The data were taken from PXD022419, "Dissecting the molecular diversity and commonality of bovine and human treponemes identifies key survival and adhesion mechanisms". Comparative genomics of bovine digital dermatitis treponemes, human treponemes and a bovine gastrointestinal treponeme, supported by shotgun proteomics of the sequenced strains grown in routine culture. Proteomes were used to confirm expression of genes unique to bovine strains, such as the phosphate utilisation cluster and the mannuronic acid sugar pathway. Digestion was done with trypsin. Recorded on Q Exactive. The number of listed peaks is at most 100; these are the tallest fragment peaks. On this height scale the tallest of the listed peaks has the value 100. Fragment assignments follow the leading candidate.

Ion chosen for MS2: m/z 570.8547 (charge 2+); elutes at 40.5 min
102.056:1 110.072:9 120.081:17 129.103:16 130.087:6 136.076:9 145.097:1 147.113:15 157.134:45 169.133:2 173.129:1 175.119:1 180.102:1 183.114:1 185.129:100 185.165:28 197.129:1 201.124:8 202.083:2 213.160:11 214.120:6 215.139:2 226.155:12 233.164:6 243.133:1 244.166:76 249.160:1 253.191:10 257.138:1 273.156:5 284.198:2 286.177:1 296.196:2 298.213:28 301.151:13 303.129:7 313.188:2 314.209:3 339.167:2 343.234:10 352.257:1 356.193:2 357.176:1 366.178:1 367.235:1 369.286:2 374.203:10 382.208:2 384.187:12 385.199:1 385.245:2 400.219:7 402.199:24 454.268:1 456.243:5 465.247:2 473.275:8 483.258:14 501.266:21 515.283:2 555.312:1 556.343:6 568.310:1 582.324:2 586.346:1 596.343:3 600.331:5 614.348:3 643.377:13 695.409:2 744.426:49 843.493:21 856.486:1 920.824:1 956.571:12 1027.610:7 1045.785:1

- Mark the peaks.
  147.113: y1
244.166: y2
343.234: y3
556.343: y6
643.377: y7
744.426: y8
843.493: y9
956.571: y10
1027.610: y11
185.129: b2
298.213: b3
129.103: y1-H2O
130.087: y1-NH3
226.155: y2-H2O
313.188: y7-H2O(2+)
157.134: a2
169.133: int. VP-CO
173.129: int. VT-CO
183.114: int. VT-H2O
185.165: int. LV-CO
197.129: int. VP
201.124: int. VT
202.083: int. SGG
213.160: int. LV
214.120: int. GGV
284.198: int. ALV
296.196: int. VVP
301.151: int. SGGV
303.129: int. TSGG
314.209: int. LVT
385.245: int. ALVT

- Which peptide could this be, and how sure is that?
  * IALVTSGGVVPK | 99%

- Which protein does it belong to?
  Glycine/betaine/sarcosine/D-proline reductase family selenoprotein B (HMPREF9195_00486, A0AA87TFR0, Treponema medium), residues 226 to 237; number of other genes with the same peptide: 1.

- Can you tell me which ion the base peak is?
  The peak at m/z 185.129 comes from b2, that is, the first 2 residues (IA), charge 1+.